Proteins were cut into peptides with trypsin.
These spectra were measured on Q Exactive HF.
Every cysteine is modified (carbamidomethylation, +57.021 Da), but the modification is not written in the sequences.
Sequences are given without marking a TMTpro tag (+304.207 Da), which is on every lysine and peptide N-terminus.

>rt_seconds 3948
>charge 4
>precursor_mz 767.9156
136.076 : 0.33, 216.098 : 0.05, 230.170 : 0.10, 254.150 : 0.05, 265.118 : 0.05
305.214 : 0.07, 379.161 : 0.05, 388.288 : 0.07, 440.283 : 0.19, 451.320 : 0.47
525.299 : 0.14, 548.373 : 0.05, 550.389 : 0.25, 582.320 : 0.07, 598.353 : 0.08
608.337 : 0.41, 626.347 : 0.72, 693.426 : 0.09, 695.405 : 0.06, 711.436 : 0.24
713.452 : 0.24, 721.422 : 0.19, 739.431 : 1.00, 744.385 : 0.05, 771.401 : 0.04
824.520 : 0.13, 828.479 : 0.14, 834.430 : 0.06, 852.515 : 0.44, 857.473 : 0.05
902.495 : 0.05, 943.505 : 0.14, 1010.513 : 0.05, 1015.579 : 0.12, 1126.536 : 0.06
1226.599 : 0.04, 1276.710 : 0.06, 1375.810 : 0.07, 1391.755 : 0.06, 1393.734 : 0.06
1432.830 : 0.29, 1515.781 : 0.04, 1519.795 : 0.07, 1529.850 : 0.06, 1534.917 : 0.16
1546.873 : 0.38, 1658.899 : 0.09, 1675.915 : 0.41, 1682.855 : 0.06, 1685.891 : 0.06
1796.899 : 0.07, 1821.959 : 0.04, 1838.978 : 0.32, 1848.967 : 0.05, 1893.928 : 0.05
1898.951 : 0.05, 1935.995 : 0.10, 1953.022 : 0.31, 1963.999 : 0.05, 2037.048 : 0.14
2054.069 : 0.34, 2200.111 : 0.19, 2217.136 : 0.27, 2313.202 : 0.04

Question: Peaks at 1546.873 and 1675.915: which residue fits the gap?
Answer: Here the gap is 129.042, a match for glutamate (E) with its residue mass of 129.043.

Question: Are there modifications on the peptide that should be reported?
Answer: Nope.

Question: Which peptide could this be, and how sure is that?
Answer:
1. YGTLIYTNYENGKDDYVK, 99%

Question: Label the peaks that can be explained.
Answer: 136.08 [imm. Y], 216.10 [int TN], 265.12 [int YT], 305.21 [whole tag], 379.16 [int YTN], 440.28 [a1], 451.32 [y1], 525.30 [b2], 550.39 [y2], 598.35 [a3], 608.34 [b3-H2O], 626.35 [b3], 711.44 [a4], 713.45 [y3], 721.42 [b4-H2O], 739.43 [b4], 824.52 [a5], 828.48 [y4], 852.52 [b5], 943.51 [y5], 1015.58 [b6], 1375.81 [y6], 1393.73 [b9], 1432.83 [y7], 1529.85 [y8-NH3], 1546.87 [y8], 1658.90 [y9-NH3], 1675.92 [y9], 1821.96 [y10-NH3], 1838.98 [y10], 1936.00 [y11-NH3], 1953.02 [y11], 2037.05 [y12-NH3], 2054.07 [y12], 2200.11 [y13-NH3], 2217.14 [y13], 2313.20 [y14-NH3]

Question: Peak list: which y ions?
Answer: y1, y2, y3, y4, y5, y6, y7, y8, y9, y10, y11, y12 and y13.